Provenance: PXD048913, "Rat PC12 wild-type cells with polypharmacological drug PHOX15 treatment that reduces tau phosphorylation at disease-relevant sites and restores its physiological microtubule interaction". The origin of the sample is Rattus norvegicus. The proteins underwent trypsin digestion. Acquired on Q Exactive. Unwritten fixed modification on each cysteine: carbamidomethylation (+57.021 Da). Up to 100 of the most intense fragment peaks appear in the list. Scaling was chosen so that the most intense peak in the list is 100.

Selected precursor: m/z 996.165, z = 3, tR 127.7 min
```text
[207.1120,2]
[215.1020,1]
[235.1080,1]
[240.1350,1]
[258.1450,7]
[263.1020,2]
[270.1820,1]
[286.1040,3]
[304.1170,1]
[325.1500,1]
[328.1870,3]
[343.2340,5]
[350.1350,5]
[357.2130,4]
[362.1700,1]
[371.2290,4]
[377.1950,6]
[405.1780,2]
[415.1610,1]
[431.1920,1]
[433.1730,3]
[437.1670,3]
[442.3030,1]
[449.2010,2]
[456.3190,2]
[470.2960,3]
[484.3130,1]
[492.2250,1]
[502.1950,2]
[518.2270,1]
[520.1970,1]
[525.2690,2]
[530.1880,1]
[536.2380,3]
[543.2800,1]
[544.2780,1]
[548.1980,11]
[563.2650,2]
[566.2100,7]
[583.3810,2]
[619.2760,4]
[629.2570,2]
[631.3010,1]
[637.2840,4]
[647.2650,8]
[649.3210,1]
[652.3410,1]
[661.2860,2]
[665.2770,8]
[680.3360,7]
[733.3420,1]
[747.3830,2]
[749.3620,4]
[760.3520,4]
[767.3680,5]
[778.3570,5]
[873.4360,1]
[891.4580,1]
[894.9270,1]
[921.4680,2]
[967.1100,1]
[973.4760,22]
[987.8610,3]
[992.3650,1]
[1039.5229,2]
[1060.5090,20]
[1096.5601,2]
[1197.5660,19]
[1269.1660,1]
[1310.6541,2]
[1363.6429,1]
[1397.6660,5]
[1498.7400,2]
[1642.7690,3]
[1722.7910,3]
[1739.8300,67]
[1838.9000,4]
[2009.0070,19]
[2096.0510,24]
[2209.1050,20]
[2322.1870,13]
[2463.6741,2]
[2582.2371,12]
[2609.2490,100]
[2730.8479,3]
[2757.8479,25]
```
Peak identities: y3 (377.1950); y4 (492.2250); y5 (563.2650); y7 (747.3830); y9 (973.4760); y10 (1060.5090); y11 (1197.5660); y12 (1310.6541); y13 (1397.6660); y14 (1498.7400); y16 (1642.7690); y17 (1739.8300); y18 (1838.9000); y20 (2009.0070); y21 (2096.0510); y22 (2209.1050); y23 (2322.1870); b3 (304.1170); b5 (566.2100); b6 (665.2770); b7 (778.3570); b8 (891.4580); y17-NH3 (1722.7910); y21-H2O++ (1039.5229); y22-NH3++ (1096.5601); b3-H2O (286.1040); b4-H2O (433.1730); b5-H2O (548.1980); b6-H2O (647.2650); b7-H2O (760.3520); b8-H2O (873.4360); a6 (637.2840); internal-SF-CO (207.1120); internal-DV (215.1020); internal-SF (235.1080); internal-LSG-H2O (240.1350); internal-LSG (258.1450); internal-FD (263.1020); internal-GIV (270.1820); internal-DVI (328.1870); internal-SFD (350.1350); internal-SGIV (357.2130); internal-FDV (362.1700); internal-ILSG (371.2290); internal-LADM (431.1920); internal-SSFD (437.1670); internal-SFDV (449.2010); internal-PGSTSL (543.2800)
Rank 1: ESSFDVILSGIVPGSTSLHSPEALADMAR
Chance of being right: 99%
Could also be: none
Modified residues: none
Theoretical neutral mass: 2985.4754 Da
Share of listed intensity explained: 61%
Bonds covered: 19 of 28
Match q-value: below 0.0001
Protein: Anamorsin (Ciapin1, Q5XID1)
Location: 57-85
Taxon: Rattus norvegicus
Measured neutral mass: 2985.473 Da